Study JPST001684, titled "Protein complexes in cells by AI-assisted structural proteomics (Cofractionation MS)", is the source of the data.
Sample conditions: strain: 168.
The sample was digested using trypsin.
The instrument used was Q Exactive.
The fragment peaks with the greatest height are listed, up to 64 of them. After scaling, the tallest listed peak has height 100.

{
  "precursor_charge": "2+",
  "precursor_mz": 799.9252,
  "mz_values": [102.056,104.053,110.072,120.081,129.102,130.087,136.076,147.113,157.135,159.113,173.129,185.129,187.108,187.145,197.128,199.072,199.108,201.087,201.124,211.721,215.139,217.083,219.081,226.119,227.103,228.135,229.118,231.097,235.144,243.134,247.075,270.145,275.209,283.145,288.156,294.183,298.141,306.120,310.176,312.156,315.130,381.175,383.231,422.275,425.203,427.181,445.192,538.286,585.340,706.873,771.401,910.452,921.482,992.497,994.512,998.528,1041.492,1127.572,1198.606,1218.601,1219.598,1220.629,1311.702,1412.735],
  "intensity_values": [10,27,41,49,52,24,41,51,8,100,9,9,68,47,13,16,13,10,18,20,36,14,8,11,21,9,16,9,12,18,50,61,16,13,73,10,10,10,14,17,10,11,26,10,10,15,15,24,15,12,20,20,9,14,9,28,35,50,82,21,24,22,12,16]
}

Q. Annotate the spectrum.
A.
147.113 → y1+ +K
275.209 → y2+ +K
422.275 → y3+ +F
585.340 → y4+ +Y
771.401 → y6+ +AD
998.528 → y8+ +NL
1127.572 → y9+ +E
1198.606 → y10+ +A
1311.702 → y11+ +L
1412.735 → y12+ +T
706.873 → y12++
187.108 → b2+ +SV
288.156 → b3+ +T
129.102 → y1-H2O+
130.087 → y1-NH3+
270.145 → b3-H2O+
383.231 → b4-H2O+
159.113 → a2+
157.135 → int LA-CO
173.129 → int VT-CO
185.129 → int LA
187.145 → int TL-CO
197.128 → int TL-H2O
201.087 → int AE
201.124 → int VT
215.139 → int TL
228.135 → int NL
315.130 → int AEN
102.056 → imm. E
120.081 → imm. F
136.076 → imm. Y

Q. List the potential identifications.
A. SVTLAENLADYFKK, 99%